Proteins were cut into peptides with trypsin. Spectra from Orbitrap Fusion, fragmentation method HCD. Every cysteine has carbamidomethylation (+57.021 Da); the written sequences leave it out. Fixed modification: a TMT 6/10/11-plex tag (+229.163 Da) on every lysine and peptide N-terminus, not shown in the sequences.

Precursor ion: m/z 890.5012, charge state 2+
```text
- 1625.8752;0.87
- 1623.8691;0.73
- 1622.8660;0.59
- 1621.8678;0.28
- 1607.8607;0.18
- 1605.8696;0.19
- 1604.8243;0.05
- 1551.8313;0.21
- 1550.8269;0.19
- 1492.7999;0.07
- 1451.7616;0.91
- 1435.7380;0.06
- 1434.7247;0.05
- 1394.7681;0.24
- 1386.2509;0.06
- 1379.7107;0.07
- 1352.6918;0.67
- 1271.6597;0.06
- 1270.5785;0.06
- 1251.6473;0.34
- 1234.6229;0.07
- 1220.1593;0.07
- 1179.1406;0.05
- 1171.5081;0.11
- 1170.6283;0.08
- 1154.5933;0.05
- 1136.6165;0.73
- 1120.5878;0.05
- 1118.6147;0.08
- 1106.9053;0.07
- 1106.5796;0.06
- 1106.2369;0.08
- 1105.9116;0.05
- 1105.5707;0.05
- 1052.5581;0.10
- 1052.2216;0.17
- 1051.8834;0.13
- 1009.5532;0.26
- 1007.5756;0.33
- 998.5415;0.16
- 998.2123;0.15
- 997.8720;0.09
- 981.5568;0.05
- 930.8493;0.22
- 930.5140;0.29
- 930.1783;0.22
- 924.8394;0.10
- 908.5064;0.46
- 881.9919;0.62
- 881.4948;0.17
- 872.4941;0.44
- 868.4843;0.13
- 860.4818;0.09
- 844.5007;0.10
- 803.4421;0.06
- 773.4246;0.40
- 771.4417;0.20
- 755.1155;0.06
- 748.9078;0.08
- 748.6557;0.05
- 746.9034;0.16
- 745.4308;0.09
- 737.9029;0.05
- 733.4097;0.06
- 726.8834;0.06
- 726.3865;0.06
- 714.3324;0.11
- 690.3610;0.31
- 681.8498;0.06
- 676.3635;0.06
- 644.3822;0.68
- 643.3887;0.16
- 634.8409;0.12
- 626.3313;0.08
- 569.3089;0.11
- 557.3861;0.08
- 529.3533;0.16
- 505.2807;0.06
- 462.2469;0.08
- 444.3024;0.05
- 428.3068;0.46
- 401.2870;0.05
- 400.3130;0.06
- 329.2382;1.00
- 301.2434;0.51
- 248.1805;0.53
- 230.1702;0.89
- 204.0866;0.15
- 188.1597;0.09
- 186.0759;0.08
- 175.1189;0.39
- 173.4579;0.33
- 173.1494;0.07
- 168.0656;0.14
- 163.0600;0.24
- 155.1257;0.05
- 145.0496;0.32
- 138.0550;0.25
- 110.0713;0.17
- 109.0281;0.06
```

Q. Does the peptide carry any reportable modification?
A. None.

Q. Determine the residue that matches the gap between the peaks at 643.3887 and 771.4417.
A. The spacing comes out at 128.0530. That corresponds to glutamine (Q), residue mass 128.0586.

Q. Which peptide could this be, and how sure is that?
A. VVTDEVHQNQILR
Est. probability: 0.99
Lower-ranked matches: none

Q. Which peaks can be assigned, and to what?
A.
329.2382	b1
1451.7616	y12
230.1702	intact tag
1136.6165	y9
644.3822	b4
1352.6918	y11
881.9919	precursor-NH3 2+
301.2434	a1
908.5064	y7
428.3068	b2
872.4941	b6
773.4246	b5
175.1189	y1
1251.6473	b9
1007.5756	y8
690.3610	b10 2+
1009.5532	b7
771.4417	y6
1605.8696	b12
881.4948	precursor-H2O 2+
110.0713	imm. H
746.9034	b11 2+
643.3887	y5
529.3533	b3
569.3089	b8 2+
844.5007	a6
745.4308	a5
626.3313	b9 2+
1118.6147	y9-H2O
1234.6229	b9-NH3
1379.7107	b10
1492.7999	b11
1435.7380	y12-NH3 13C
726.8834	y12 2+ 13C
400.3130	a2
505.2807	b7 2+
726.3865	y12 2+
681.8498	b10-NH3 2+
803.4421	b12 2+
1434.7247	y12-NH3
981.5568	a7
737.9029	b11-H2O 2+
401.2870	y3
1120.5878	b8-NH3

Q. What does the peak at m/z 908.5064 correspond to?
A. The identity of the m/z 908.5064 peak is y7: the last 7 residues (HQNQILR), charge 1+.